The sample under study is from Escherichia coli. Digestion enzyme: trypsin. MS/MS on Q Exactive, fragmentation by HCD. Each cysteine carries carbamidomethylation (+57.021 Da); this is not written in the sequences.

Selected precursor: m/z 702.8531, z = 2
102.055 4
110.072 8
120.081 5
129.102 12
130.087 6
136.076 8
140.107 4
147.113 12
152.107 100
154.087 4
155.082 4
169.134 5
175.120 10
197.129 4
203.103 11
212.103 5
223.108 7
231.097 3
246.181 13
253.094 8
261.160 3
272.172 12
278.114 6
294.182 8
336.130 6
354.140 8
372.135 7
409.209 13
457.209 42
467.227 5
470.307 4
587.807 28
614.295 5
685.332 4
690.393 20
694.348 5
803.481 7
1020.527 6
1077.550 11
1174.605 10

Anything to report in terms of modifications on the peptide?
Yes. Mods: crotonylation on K10.

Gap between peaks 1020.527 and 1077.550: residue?
With a residue mass of 57.021, glycine (G) matches the gap of 57.023.

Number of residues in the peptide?
The peptide has 12 residues.

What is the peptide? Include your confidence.
TEPGGCIGYK(cr)VR (0.99)

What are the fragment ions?
102.055 immonium E, 136.076 immonium Y, 175.120 y1, 203.103 a2, 212.103 PGG internal, 231.097 b2, 372.135 PGGC internal, 470.307 y3, 587.807 y10^2, 690.393 y5, 803.481 y6, 1020.527 y8, 1077.550 y9, 1174.605 y10